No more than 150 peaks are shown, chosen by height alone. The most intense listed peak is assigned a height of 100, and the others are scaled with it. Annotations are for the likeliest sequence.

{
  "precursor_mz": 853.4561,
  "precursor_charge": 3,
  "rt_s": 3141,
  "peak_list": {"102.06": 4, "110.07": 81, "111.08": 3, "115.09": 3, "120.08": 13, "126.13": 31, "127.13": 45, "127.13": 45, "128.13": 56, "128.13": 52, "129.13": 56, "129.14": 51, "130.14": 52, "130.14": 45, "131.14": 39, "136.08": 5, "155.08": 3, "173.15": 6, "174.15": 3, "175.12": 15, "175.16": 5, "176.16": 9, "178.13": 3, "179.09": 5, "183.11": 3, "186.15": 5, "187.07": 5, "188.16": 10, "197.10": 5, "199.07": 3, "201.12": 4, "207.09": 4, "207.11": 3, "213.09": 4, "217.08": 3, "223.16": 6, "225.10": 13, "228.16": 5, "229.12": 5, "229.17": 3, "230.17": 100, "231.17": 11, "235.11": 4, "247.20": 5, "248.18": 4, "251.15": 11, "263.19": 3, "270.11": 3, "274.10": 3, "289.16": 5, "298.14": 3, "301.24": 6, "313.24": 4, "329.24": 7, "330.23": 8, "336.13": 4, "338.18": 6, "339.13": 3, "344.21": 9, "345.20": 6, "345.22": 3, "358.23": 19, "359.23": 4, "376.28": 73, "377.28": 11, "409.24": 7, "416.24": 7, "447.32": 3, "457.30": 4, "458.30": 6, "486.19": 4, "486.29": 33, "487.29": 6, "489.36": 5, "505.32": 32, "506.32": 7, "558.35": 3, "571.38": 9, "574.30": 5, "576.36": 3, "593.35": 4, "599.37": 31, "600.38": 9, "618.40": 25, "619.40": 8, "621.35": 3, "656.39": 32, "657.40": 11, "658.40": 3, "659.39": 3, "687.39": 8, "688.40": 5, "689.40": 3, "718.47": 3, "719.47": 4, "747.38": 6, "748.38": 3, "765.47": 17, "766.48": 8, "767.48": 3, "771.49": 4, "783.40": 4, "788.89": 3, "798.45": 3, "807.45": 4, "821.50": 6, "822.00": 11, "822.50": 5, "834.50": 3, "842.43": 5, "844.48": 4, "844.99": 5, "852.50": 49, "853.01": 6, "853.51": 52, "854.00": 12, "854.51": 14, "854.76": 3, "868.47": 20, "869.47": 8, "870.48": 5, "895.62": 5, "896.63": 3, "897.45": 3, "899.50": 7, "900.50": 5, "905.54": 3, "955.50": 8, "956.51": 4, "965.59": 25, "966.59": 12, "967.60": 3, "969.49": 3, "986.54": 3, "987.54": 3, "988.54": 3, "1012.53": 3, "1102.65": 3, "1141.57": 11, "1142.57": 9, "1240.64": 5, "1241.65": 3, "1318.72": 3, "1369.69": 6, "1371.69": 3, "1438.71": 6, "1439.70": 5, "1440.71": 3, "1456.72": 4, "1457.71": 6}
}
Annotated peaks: 376.28 [y1]; 505.32 [y2]; 618.40 [y3]; 765.47 [y4]; 965.59 [y6]; 1102.65 [y7]; 1318.72 [y9]; 358.23 [b1]; 486.29 [b2]; 599.37 [b3]; 656.39 [b4]; 868.47 [b6]; 955.50 [b7]; 1012.53 [b8]; 1141.57 [b9]; 1240.64 [b10]; 1369.69 [b11]; 1456.72 [b12]; 897.45 [b15²⁺]; 1438.71 [b12-H2O]; 330.23 [a1]; 458.30 [a2]; 571.38 [a3]; 155.08 [internal-GP]; 183.11 [internal-LS-H2O]; 187.07 [internal-GE]; 197.10 [internal-SH-CO]; 199.07 [internal-ES-H2O]; 201.12 [internal-LS]; 207.09 [internal-SH-H2O]; 207.11 [internal-SF-CO]; 213.09 [internal-PN(+0.98)]; 217.08 [internal-ES]; 223.16 [internal-HL-CO]; 225.10 [internal-SH]; 229.12 [internal-EV]; 235.11 [internal-SF]; 251.15 [internal-HL]; 270.11 [internal-GPN(+0.98)]; 274.10 [internal-SGE]; 338.18 [internal-SHL]; 486.19 [internal-PN(+0.98)SGE]; 102.06 [Imm-E]; 110.07 [Imm-H]; 120.08 [Imm-F]; 230.17 [intact tag]; 126.13 [reporter ion]; 127.13 [reporter ion]; 127.13 [reporter ion]; 128.13 [reporter ion]; 128.13 [reporter ion]; 129.13 [reporter ion]; 129.14 [reporter ion]; 130.14 [reporter ion]; 130.14 [reporter ion]; 131.14 [reporter ion]; 111.08 [Imm-H+i]; 231.17 [intact tag+i]; 359.23 [b1+i]; 377.28 [y1+i]; 487.29 [b2+i]; 506.32 [y2+i]; 600.38 [b3+i]; 619.40 [y3+i]; 657.40 [b4+i]; 658.40 [b4+2i]; 766.48 [y4+i]; 767.48 [y4+2i]; 869.47 [b6+i]; 870.48 [b6+2i]; 956.51 [b7+i]; 966.59 [y6+i]; 967.60 [y6+2i]; 1142.57 [b9+i]; 1241.65 [b10+i]; 1439.70 [b12-H2O+i]; 1440.71 [b12-H2O+2i]
Possible identities: {"(+229.16)-QQLGPN(+0.98)SGEVESHLSFLEK(+229.16)": 0.98}
Formula: C107[13C]8H182N26[15N]2O37
Calculated monoisotopic mass: 2557.3430 Da
Matched intensity: 74%
Protein: Apolipoprotein A-IV (Apoa4, P06728)
Residues: 327-345
Organism: Mus musculus
Residues whose order the peaks leave open: P5-N6, L14-S15

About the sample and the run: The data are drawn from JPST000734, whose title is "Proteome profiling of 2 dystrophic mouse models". Sample source (organism): Mus musculus. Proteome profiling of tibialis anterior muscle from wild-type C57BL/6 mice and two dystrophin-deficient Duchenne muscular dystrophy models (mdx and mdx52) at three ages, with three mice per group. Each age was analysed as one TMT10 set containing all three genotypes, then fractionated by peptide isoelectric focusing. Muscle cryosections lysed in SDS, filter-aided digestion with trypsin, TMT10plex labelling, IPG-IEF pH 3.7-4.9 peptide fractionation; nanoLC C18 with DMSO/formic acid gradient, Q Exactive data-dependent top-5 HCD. Sample details: strain: C57BL/6 background; material: tibialis anterior muscle; health: mixed: healthy and Duchenne muscular dystrophy models; time: 16 weeks of age; multiplexed genotypes: wild type, mdx, mdx52 (3 mice each); fraction: IEF fraction 37. For digestion, trypsin was used. Instrument used: Q Exactive. Fragmentation used: HCD.